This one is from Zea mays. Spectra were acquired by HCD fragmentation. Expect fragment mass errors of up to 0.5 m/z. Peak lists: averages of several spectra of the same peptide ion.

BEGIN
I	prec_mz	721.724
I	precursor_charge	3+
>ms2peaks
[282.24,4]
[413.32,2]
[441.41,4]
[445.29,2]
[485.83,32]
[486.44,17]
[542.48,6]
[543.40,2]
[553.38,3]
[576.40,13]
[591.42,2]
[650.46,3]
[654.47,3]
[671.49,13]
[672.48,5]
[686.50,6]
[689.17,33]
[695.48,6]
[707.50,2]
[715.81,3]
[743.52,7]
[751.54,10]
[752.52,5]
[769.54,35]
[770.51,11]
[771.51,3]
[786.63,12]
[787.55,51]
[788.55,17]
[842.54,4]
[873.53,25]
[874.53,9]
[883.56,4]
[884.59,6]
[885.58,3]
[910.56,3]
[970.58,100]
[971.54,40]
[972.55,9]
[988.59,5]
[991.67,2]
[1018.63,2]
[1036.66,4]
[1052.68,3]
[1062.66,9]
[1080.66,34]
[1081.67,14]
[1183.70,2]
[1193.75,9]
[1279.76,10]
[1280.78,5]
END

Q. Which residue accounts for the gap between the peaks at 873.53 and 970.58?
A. The gap comes to 97.05. The residue that fits is proline (P), residue mass 97.05.

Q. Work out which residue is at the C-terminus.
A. Residue: lysine (K).

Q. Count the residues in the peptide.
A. It contains 19 residues.

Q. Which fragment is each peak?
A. y(5) 671.49, y(6) +D 786.63, y(7) +S 873.53, y(8) +P 970.58, y(8)^2+ 485.83, y(9)^2+ +L 542.48, y(11) +PV 1279.76, y(12)^2+ +P 689.17, b(4) 486.44, b(6) +VT 686.50, b(7) +T 787.55, b(8) +P 884.59, b(10) +PV 1080.66, b(11) +L 1193.75, y(5)-NH3 654.47, b(7)-H2O 769.54, b(10)-H2O 1062.66, prec-H2O^3+ 715.81, y(5) 13C 672.48, b(7) 13C 788.55, y(7) 13C 874.53, b(8) 13C 885.58, y(8) 13C 971.54, b(10) 13C 1081.67, y(11) 13C 1280.78

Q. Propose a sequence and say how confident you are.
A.
#1 KIDEVTTPPVLPSDYIFTK	99%